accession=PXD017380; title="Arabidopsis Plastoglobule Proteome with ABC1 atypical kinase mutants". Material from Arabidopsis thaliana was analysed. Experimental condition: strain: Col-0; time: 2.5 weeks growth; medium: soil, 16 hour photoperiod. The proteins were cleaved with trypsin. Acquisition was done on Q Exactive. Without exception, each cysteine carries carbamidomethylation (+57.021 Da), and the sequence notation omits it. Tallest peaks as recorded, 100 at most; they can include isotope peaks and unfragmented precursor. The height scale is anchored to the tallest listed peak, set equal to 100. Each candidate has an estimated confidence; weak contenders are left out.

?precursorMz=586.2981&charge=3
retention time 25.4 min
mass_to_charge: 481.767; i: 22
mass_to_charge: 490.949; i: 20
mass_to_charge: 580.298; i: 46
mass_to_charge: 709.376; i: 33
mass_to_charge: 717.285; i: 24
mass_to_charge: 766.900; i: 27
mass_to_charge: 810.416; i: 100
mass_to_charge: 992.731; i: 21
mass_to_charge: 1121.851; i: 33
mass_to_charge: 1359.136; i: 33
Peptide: HSDLVQDRPSTAQFR
Confidence: strong, 90%
PTMs: none
Monoisotopic mass: 1755.8652 Da
Precursor error: +4.1 ppm
Matched intensity: 63%
Peak labels: [(709.376, "y6"), (481.767, "y8++"), (766.900, "y13++"), (810.416, "y14++"), (580.298, "parent-H2O+++")]